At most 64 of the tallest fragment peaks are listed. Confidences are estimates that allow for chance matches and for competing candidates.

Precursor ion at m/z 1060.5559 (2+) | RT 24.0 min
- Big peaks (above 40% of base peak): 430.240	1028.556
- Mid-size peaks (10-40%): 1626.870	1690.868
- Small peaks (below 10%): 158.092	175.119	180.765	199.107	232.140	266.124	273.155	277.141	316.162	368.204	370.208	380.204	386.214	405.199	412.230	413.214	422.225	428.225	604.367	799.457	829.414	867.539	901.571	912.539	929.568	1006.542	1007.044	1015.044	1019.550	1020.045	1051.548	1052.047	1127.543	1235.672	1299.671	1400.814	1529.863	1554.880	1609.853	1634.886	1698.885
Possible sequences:
- AGHRPIALIGGGTAM[Oxidation]VGDPTGR 90%
PTMs: oxidation on M15; Share of listed intensity explained: 88%; Cleavages seen: 6 of 21; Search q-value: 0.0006; Taxon: Acetivibrio thermocellus
Peak assignments: {"precursor-CH4SO++": 1028.56, "y4": 430.24, "b18-CH4SO": 1626.87, "b18": 1690.87, "b4": 422.23, "precursor-NH3++": 1052.05, "y18-CH4SO": 1634.89, "y4-NH3": 413.21, "b4-NH3": 405.20, "y1": 175.12, "precursor-H2O++": 1051.55, "b3": 266.12, "y18": 1698.89, "y2": 232.14, "y4-H2O": 412.23, "y13-CH4SO": 1127.54, "a9": 901.57, "y3-NH3": 316.16, "b9": 929.57, "b9-NH3": 912.54, "internal PT": 199.11, "b8-NH3": 799.46, "y1-NH3": 158.09}

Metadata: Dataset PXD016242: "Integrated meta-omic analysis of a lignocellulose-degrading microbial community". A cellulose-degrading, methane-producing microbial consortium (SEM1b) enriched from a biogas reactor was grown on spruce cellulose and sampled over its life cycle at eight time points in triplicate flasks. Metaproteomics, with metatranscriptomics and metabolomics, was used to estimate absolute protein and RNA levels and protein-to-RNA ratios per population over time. The sample: organism: SEM1b microbial consortium (Ruminiclostridium thermocellum, Coprothermobacter proteolyticus, Methanothermobacter thermautotrophicus and others); material: cells from culture; medium: spruce cellulose medium; time: 23 h. For digestion, trypsin was used. Instrument: Q Exactive, HCD.